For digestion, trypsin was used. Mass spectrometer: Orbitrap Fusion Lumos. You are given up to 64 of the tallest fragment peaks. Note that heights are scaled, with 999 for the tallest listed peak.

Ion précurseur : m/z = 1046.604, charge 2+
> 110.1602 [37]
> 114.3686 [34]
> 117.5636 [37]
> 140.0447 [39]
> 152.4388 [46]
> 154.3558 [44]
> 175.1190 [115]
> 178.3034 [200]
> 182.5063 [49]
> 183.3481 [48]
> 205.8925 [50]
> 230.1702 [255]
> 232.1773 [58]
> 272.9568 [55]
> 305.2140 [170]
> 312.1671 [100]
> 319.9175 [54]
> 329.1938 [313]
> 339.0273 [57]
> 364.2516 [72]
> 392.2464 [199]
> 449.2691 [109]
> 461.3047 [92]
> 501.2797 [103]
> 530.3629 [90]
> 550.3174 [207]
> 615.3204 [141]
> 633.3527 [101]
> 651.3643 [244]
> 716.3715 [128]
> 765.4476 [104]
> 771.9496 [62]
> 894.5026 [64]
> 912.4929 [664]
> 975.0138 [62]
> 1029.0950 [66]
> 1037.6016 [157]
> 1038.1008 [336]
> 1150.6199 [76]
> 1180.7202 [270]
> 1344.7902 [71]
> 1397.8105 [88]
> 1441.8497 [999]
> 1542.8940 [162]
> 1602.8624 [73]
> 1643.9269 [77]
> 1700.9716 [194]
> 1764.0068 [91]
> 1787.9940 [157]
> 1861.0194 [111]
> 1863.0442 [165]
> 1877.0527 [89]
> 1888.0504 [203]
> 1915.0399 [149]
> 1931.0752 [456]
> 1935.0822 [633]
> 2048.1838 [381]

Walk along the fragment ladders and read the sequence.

The 2+ precursor at m/z 1046.604 corresponds to a neutral mass of 2091.193 Da.

y ladder (C-terminus first), start = water + proton (19.018):
y1 175.1190: +156.1012 = R
y3 329.1938: +154.0748 = tentatively G + P, order unknown
y5 501.2797: +172.0859 = tentatively A + T, order unknown
y6 615.3204: +114.0407 = N
y7 716.3715: +101.0511 = T
y9 912.4929: +196.1214 = tentatively P + V, order unknown
y10 1344.7902: +432.2973 = K(+304.21)
y11 1441.8497: +97.0595 = P
y12 1542.8940: +101.0443 = T
y13 1643.9269: +101.0329 = T
Last y ion to whole peptide (MH+): 448.27 = tentatively G + S, after taking off the terminal +304.21, order unknown

b-ion series, N-terminus onward, starting at 1.007 (a proton):
b1 392.2464: +391.2391 = S with the terminal +304.21
b2 449.2691: +57.0227 = G
b3 550.3174: +101.0483 = T
b4 651.3643: +101.0469 = T
b6 1180.7202: +529.3559 = tentatively K(+304.21) + P, order unknown
b 1764.0068: +583.2866 = an unread stretch
Remaining mass between the last b ion and MH+ - H2O: 310.18 = an unread stretch

From these steps alone: [TMTpro]-SGTTPK[TMTpro](196.1214 Da)TN(172.0859 Da)(154.0748 Da)R.

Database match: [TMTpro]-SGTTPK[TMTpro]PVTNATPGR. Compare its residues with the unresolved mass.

196.1214: PV, 196.121 by calculation
172.0859: AT, 172.085 by calculation
154.0748: PG, 154.074 by calculation
Total: 2091.193 Da calculated, 2091.193 Da from the precursor.

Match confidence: very high, 99%
Marked peaks: 175.1190 = y1; 305.2140 = cleaved tag; 312.1671 = y3-NH3; 329.1938 = y3; 364.2516 = a1; 392.2464 = b1; 449.2691 = b2; 501.2797 = y5; 530.3629 = PK[TMTpro] internal; 550.3174 = b3; 615.3204 = y6; 633.3527 = b4-H2O; 651.3643 = b4; 716.3715 = y7; 771.9496 = y12++; 912.4929 = y9; 1037.6016 = parent-H2O++; 1038.1008 = parent-NH3++; 1180.7202 = b6; 1344.7902 = y10; 1441.8497 = y11; 1542.8940 = y12; 1643.9269 = y13; 1700.9716 = y14; 1764.0068 = b12